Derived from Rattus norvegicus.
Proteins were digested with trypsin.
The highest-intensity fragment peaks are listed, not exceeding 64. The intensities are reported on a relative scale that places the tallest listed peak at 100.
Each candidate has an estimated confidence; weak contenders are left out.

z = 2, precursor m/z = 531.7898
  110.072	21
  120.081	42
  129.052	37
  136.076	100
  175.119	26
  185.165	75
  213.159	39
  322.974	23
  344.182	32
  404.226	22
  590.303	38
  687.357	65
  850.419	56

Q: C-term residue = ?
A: The residue is arginine (R).

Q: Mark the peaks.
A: y1 = 175.12 | y3 = 404.23 | y4 = 590.30 | y5 = 687.36 | y5^2 = 344.18 | y6 = 850.42 | b2 = 213.16 | a2 = 185.17 | Imm-Y = 136.08

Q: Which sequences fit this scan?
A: IVYPWTQR
Certainty: almost certain, 99%

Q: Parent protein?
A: Hemoglobin subunit gamma 1 (Hbg1, F7ESP2), residues 41 to 48; the same sequence is also encoded elsewhere (other genes: 5).

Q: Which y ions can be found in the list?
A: y1, y3, y4, y5 and y6.

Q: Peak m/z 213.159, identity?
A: Peak m/z 213.159 -> b2: the first 2 residues (IV), charge 1+.